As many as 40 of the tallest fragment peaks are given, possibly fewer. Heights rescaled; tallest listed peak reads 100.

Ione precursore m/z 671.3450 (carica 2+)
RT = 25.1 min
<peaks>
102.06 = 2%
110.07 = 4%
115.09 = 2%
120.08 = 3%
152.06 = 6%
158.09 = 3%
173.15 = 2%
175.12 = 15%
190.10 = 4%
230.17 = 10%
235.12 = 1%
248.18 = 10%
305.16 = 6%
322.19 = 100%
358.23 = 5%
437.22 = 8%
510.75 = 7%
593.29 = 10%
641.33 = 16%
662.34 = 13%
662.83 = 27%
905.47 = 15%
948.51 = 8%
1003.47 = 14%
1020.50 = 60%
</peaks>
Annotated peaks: y(1) at 175.12; y(2) at 322.19; y(3) at 437.22; b(1) at 358.23; b(5) at 905.47; b(6) at 1020.50; b(6)^2+ at 510.75; y(1)-NH3 at 158.09; y(2)-NH3 at 305.16; b(6)-NH3 at 1003.47; prec-H2O^2+ at 662.34; prec-NH3^2+ at 662.83; imm E at 102.06; imm F at 120.08; cleaved tag at 230.17
Potential peptides:
1. [+229.1629]-QFREDDFR (0.95)
PTMs: a TMT 6/10/11-plex tag on the N-terminus
Elemental formula: C56[13C]4H89N16[15N]O18
Precursor error: +5.8 ppm
Explained intensity: 82%
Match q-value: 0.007
Protein: Serine hydroxymethyltransferase, mitochondrial (SHMT2, P34897)
Taxon: Homo sapiens
Precursor neutral mass: 1340.675 Da

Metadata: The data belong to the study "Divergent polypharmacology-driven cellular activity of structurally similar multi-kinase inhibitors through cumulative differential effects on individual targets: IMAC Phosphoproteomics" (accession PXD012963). Species sampled: Homo sapiens. Recorded for this sample: strain: NCI-H1155; material: cells; health: lung cancer cell line; dose: 1 µM; time: 3 h; extract: IMAC phosphopeptide enrichment; tmt channels: DMSO vehicle, foretinib, cabozantinib (duplicates each). Peptides were produced with trypsin as the protease. Which instrument? Q Exactive.